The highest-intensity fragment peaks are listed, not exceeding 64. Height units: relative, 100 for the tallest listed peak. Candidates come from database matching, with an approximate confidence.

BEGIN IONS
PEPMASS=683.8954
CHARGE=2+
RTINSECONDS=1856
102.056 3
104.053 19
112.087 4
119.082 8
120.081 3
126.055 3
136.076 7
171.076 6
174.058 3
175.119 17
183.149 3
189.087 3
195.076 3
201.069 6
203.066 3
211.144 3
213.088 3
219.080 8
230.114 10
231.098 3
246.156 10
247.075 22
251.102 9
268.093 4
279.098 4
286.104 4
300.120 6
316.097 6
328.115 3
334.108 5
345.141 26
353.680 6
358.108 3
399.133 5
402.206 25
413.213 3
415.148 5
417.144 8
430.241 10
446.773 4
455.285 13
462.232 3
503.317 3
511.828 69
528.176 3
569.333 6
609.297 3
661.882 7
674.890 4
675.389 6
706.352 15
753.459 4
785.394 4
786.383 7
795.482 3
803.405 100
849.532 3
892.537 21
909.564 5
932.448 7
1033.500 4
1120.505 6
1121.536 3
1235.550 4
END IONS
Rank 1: TQDLPLIRPASR
Match probability: 90%
Mods: none | Formula: C59H103N19O18 | Matched intensity: 35% | Cleavages seen: 5 of 11 | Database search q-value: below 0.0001 | Measured neutral mass: 1365.776 Da
Explained peaks:
m/z 175.12: y1
m/z 430.24: y4
m/z 909.56: y8
m/z 455.29: y8^2+
m/z 511.83: y9^2+
m/z 230.11: b2
m/z 345.14: b3
m/z 413.21: y4-NH3
m/z 795.48: y7-NH3
m/z 892.54: y8-NH3
m/z 446.77: y8-NH3^2+
m/z 503.32: y9-NH3^2+
m/z 213.09: b2-NH3
m/z 328.12: b3-NH3
m/z 674.89: p-H2O^2+
m/z 112.09: imm. R-NH3
m/z 675.39: p-H2O^2+ 13C
Looks chimeric with: MDSTEPPFSEAR (2+, m/z 683.80): y2 246.16, b2 247.08, b3 334.11, y4 462.23, y5 609.30, y6 706.35, y7 803.41, y8 932.45, y9 1033.50, y11 1235.55

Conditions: Digestion was done with trypsin. The spectra were recorded with HCD fragmentation.